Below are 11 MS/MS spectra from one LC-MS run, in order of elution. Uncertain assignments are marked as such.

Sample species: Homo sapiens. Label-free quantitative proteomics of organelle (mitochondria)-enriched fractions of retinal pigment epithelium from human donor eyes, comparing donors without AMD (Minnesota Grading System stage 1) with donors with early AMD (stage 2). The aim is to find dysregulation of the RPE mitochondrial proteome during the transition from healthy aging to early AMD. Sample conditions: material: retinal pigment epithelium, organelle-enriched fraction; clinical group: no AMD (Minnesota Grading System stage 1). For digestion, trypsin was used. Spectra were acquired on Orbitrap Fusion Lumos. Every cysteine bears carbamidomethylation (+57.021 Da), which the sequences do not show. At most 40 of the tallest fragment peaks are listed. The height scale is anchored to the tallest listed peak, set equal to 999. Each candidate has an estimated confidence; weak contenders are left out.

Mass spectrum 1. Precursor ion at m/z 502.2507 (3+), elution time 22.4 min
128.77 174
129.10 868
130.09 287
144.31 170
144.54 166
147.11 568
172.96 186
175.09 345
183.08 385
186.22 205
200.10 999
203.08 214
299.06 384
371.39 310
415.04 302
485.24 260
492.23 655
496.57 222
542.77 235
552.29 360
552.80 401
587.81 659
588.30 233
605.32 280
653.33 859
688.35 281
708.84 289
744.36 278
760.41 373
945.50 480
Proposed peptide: AQMASAGQGKEEAVK
Confidence: 90%
Formula: C61H105N19O23S
Labelled peaks:
128.77 174 unassigned
129.10 868 y1-H2O
130.09 287 y1-NH3
144.31 170 unassigned
144.54 166 unassigned
147.11 568 y1
172.96 186 unassigned
175.09 345 internal-MA-CO
183.08 385 b2-NH3
186.22 205 unassigned
200.10 999 b2
203.08 214 internal-MA
299.06 384 unassigned
371.39 310 unassigned
415.04 302 unassigned
485.24 260 unassigned
492.23 655 unassigned
496.57 222 unassigned
542.77 235 unassigned
552.29 360 y11^2
552.80 401 y11^2+i
587.81 659 y12^2
588.30 233 unassigned
605.32 280 unassigned
653.33 859 y13^2
688.35 281 unassigned
708.84 289 y14-NH3^2
744.36 278 unassigned
760.41 373 y7
945.50 480 y9

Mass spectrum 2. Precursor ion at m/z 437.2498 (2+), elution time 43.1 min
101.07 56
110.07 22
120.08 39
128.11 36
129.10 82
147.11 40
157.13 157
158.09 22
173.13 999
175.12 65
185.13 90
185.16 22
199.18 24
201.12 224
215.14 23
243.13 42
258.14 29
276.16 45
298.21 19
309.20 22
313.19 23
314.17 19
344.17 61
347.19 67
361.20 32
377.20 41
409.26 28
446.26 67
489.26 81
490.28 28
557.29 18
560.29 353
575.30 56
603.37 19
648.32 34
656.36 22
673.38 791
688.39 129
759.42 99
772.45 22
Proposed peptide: TVIAQWR
Confidence: 99%
Formula: C40H64N12O10
Labelled peaks:
101.07 56 Imm-Q
110.07 22 unassigned
120.08 39 unassigned
128.11 36 unassigned
129.10 82 unassigned
147.11 40 unassigned
157.13 157 internal-IA-CO
158.09 22 y1-NH3
173.13 999 a2
175.12 65 y1
185.13 90 internal-IA
185.16 22 unassigned
199.18 24 unassigned
201.12 224 b2
215.14 23 unassigned
243.13 42 unassigned
258.14 29 unassigned
276.16 45 unassigned
298.21 19 unassigned
309.20 22 unassigned
313.19 23 internal-IAQ
314.17 19 unassigned
344.17 61 y2-NH3
347.19 67 unassigned
361.20 32 y2
377.20 41 unassigned
409.26 28 unassigned
446.26 67 unassigned
489.26 81 y3
490.28 28 unassigned
557.29 18 unassigned
560.29 353 y4
575.30 56 unassigned
603.37 19 unassigned
648.32 34 unassigned
656.36 22 unassigned
673.38 791 y5
688.39 129 unassigned
759.42 99 unassigned
772.45 22 y6

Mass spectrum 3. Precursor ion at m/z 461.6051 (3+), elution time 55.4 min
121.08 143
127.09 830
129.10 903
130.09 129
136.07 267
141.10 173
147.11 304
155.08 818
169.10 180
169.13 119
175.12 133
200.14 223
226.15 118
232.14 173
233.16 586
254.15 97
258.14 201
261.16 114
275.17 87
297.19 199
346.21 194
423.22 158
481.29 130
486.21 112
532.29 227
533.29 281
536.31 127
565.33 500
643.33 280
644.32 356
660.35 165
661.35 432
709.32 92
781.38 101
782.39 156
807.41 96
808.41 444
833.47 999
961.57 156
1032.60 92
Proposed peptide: GPVPAKPTVLFEK
Confidence: 99%
Formula: C66H107N15O17
Labelled peaks:
121.08 143 unassigned
127.09 830 a2
129.10 903 y1-H2O
130.09 129 y1-NH3
136.07 267 unassigned
141.10 173 internal-PA-CO
147.11 304 y1
155.08 818 b2
169.10 180 internal-PA
169.13 119 unassigned
175.12 133 unassigned
200.14 223 internal-AK
226.15 118 a3
232.14 173 unassigned
233.16 586 internal-LF-CO
254.15 97 b3
258.14 201 y2-H2O
261.16 114 internal-LF
275.17 87 unassigned
297.19 199 internal-PAK
346.21 194 unassigned
423.22 158 y3
481.29 130 y8^2
486.21 112 unassigned
532.29 227 unassigned
533.29 281 unassigned
536.31 127 y4
565.33 500 y10^2
643.33 280 unassigned
644.32 356 unassigned
660.35 165 unassigned
661.35 432 unassigned
709.32 92 unassigned
781.38 101 unassigned
782.39 156 unassigned
807.41 96 unassigned
808.41 444 unassigned
833.47 999 y7
961.57 156 y8
1032.60 92 y9

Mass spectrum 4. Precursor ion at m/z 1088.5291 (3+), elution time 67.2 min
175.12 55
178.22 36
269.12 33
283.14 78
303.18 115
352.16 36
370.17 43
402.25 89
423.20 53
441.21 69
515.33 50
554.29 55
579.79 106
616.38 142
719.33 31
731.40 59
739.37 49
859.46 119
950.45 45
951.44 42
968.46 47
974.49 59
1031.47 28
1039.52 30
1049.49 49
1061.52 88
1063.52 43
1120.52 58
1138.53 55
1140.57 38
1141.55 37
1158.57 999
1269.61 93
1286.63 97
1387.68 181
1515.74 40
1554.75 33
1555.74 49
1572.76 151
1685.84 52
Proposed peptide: ISNSATYSGSVAPANSALGQTQPSDQDTLVQR
Confidence: 99%
Formula: C135H219N41O53
Labelled peaks:
175.12 55 y1
178.22 36 unassigned
269.12 33 unassigned
283.14 78 internal-PAN
303.18 115 y2
352.16 36 unassigned
370.17 43 internal-PANS
402.25 89 y3
423.20 53 unassigned
441.21 69 internal-PANSA
515.33 50 y4
554.29 55 internal-PANSAL
579.79 106 y10^2
616.38 142 y5
719.33 31 b7-H2O
731.40 59 y6
739.37 49 unassigned
859.46 119 y7
950.45 45 unassigned
951.44 42 unassigned
968.46 47 unassigned
974.49 59 y8
1031.47 28 unassigned
1039.52 30 unassigned
1049.49 49 b11-H2O
1061.52 88 y9
1063.52 43 y20^2
1120.52 58 b12-H2O
1138.53 55 b12
1140.57 38 y10-H2O
1141.55 37 y10-NH3
1158.57 999 y10
1269.61 93 y11-NH3
1286.63 97 y11
1387.68 181 y12
1515.74 40 y13
1554.75 33 y14-H2O
1555.74 49 y14-NH3
1572.76 151 y14
1685.84 52 y15

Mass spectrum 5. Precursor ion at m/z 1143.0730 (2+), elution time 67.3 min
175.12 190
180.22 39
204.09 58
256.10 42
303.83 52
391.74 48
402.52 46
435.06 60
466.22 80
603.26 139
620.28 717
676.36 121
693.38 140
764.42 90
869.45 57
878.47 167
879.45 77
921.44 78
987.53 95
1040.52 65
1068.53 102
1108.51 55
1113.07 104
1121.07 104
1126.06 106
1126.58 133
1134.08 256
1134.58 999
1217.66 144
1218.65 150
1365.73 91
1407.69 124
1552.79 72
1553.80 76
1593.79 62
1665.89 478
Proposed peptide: RYNADISTFPLENAPIGHNR
Confidence: 90%
Formula: C100H153N31O31
Labelled peaks:
175.12 190 y1
180.22 39 unassigned
204.09 58 unassigned
256.10 42 unassigned
303.83 52 unassigned
391.74 48 unassigned
402.52 46 unassigned
435.06 60 unassigned
466.22 80 y4-NH3
603.26 139 b5-NH3
620.28 717 b5
676.36 121 y6-NH3
693.38 140 y6
764.42 90 y7
869.45 57 unassigned
878.47 167 y8
879.45 77 unassigned
921.44 78 b8
987.53 95 unassigned
1040.52 65 a9
1068.53 102 b9
1108.51 55 unassigned
1113.07 104 unassigned
1121.07 104 unassigned
1126.06 106 unassigned
1126.58 133 unassigned
1134.08 256 precursor-H2O^2
1134.58 999 precursor-NH3^2
1217.66 144 y11
1218.65 150 y11+i
1365.73 91 unassigned
1407.69 124 b12
1552.79 72 y14
1553.80 76 y14+i
1593.79 62 unassigned
1665.89 478 y15

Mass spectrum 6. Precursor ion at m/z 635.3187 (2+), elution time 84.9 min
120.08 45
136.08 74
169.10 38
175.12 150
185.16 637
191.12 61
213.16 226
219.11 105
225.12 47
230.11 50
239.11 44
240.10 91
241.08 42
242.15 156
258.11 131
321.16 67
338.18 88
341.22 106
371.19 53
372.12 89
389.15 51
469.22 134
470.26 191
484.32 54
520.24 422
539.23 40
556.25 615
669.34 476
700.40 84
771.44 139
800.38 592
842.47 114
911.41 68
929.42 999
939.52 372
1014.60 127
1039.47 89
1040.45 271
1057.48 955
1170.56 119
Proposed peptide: VLQEMLSMYR
Confidence: 99%
Formula: C55H92N14O16S2
Labelled peaks:
120.08 45 unassigned
136.08 74 Imm-Y
169.10 38 unassigned
175.12 150 y1
185.16 637 a2
191.12 61 unassigned
213.16 226 b2
219.11 105 unassigned
225.12 47 unassigned
230.11 50 internal-QE-CO
239.11 44 unassigned
240.10 91 internal-QE-H2O
241.08 42 unassigned
242.15 156 internal-LQ
258.11 131 internal-QE
321.16 67 y2-NH3
338.18 88 y2
341.22 106 b3
371.19 53 internal-LQE
372.12 89 unassigned
389.15 51 internal-QEM
469.22 134 y3
470.26 191 b4
484.32 54 unassigned
520.24 422 y8-H2O^2
539.23 40 y4-NH3
556.25 615 y4
669.34 476 y5
700.40 84 unassigned
771.44 139 unassigned
800.38 592 y6
842.47 114 unassigned
911.41 68 y7-H2O
929.42 999 y7
939.52 372 unassigned
1014.60 127 unassigned
1039.47 89 y8-H2O
1040.45 271 y8-NH3
1057.48 955 y8
1170.56 119 y9

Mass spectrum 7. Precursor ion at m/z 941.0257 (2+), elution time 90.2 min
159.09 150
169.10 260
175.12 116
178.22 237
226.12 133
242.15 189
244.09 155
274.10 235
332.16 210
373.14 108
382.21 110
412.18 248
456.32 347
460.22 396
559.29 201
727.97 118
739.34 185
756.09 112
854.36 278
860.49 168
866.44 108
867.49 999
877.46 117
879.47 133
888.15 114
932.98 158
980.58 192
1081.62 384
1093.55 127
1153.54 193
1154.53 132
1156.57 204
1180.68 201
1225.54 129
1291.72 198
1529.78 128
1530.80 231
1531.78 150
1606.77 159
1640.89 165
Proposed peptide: LQPAYQVTLPGQEPIVK
Confidence: 90%
Formula: C87H141N21O25
Labelled peaks:
159.09 150 unassigned
169.10 260 unassigned
175.12 116 unassigned
178.22 237 unassigned
226.12 133 unassigned
242.15 189 b2
244.09 155 unassigned
274.10 235 unassigned
332.16 210 internal-PAY
373.14 108 unassigned
382.21 110 unassigned
412.18 248 internal-PGQE
456.32 347 y4
460.22 396 internal-QPAY
559.29 201 internal-PAYQV
727.97 118 unassigned
739.34 185 unassigned
756.09 112 unassigned
854.36 278 unassigned
860.49 168 unassigned
866.44 108 unassigned
867.49 999 y8
877.46 117 unassigned
879.47 133 unassigned
888.15 114 unassigned
932.98 158 unassigned
980.58 192 y9
1081.62 384 y10
1093.55 127 unassigned
1153.54 193 unassigned
1154.53 132 unassigned
1156.57 204 unassigned
1180.68 201 y11
1225.54 129 unassigned
1291.72 198 y12-NH3
1529.78 128 unassigned
1530.80 231 unassigned
1531.78 150 unassigned
1606.77 159 unassigned
1640.89 165 unassigned

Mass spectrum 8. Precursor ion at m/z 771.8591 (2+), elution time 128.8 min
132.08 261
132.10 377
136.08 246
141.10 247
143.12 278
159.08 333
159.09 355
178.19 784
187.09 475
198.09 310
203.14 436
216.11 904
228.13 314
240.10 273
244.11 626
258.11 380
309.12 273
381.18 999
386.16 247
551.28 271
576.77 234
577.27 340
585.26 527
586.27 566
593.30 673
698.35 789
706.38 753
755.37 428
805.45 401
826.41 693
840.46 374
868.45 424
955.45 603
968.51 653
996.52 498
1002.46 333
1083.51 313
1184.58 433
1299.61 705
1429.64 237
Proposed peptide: GWDDTYVLSDMLK
Confidence: 99%
Formula: C69H103N15O23S
Labelled peaks:
132.08 261 unassigned
132.10 377 unassigned
136.08 246 Imm-Y
141.10 247 unassigned
143.12 278 unassigned
159.08 333 unassigned
159.09 355 Imm-W
178.19 784 unassigned
187.09 475 unassigned
198.09 310 unassigned
203.14 436 unassigned
216.11 904 a2
228.13 314 unassigned
240.10 273 unassigned
244.11 626 b2
258.11 380 unassigned
309.12 273 unassigned
381.18 999 unassigned
386.16 247 unassigned
551.28 271 unassigned
576.77 234 unassigned
577.27 340 unassigned
585.26 527 unassigned
586.27 566 unassigned
593.30 673 y5
698.35 789 unassigned
706.38 753 y6
755.37 428 unassigned
805.45 401 y7
826.41 693 unassigned
840.46 374 unassigned
868.45 424 unassigned
955.45 603 unassigned
968.51 653 y8
996.52 498 unassigned
1002.46 333 unassigned
1083.51 313 unassigned
1184.58 433 y10
1299.61 705 y11
1429.64 237 unassigned

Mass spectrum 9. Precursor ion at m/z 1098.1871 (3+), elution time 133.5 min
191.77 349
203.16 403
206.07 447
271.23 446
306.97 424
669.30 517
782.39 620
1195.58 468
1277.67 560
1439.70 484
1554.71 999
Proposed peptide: YMSRPVMSGPGLYDPTTIMNADILAYCQK
Confidence: 60%
Alternative assignments: other (40%)
Labelled peaks:
191.77 349 unassigned
203.16 403 unassigned
206.07 447 unassigned
271.23 446 unassigned
306.97 424 unassigned
669.30 517 y5
782.39 620 y6
1195.58 468 y10
1277.67 560 unassigned
1439.70 484 unassigned
1554.71 999 b14

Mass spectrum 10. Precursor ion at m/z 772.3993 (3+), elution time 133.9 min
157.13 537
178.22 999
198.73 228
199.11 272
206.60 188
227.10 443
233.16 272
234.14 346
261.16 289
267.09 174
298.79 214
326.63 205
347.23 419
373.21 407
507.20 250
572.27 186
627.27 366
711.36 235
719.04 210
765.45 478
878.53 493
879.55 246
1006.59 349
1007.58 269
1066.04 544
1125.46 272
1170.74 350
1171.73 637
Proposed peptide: ALPEGACHLSCLQIASFLLSK
Confidence: 90%
Formula: C102H167N27O30S2
Labelled peaks:
157.13 537 a2
178.22 999 unassigned
198.73 228 unassigned
199.11 272 unassigned
206.60 188 unassigned
227.10 443 unassigned
233.16 272 unassigned
234.14 346 y2
261.16 289 unassigned
267.09 174 unassigned
298.79 214 unassigned
326.63 205 unassigned
347.23 419 y3
373.21 407 unassigned
507.20 250 unassigned
572.27 186 unassigned
627.27 366 unassigned
711.36 235 unassigned
719.04 210 unassigned
765.45 478 y7
878.53 493 y8
879.55 246 unassigned
1006.59 349 y9
1007.58 269 unassigned
1066.04 544 y19^2
1125.46 272 unassigned
1170.74 350 unassigned
1171.73 637 unassigned

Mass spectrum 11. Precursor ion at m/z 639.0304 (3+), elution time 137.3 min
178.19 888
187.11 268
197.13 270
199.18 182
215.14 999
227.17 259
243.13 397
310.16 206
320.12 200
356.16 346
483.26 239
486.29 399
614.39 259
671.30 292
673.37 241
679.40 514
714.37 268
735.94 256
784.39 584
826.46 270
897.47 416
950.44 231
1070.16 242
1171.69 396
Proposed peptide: EIMALSVTETLIKPLEK
Confidence: 90%
Formula: C86H151N19O27S
Labelled peaks:
178.19 888 unassigned
187.11 268 internal-SV
197.13 270 unassigned
199.18 182 internal-LI-CO
215.14 999 a2
227.17 259 internal-LI
243.13 397 b2
310.16 206 unassigned
320.12 200 unassigned
356.16 346 b3-H2O
483.26 239 unassigned
486.29 399 y4
614.39 259 y5
671.30 292 unassigned
673.37 241 unassigned
679.40 514 y12^2
714.37 268 unassigned
735.94 256 y13^2
784.39 584 unassigned
826.46 270 unassigned
897.47 416 unassigned
950.44 231 unassigned
1070.16 242 unassigned
1171.69 396 y10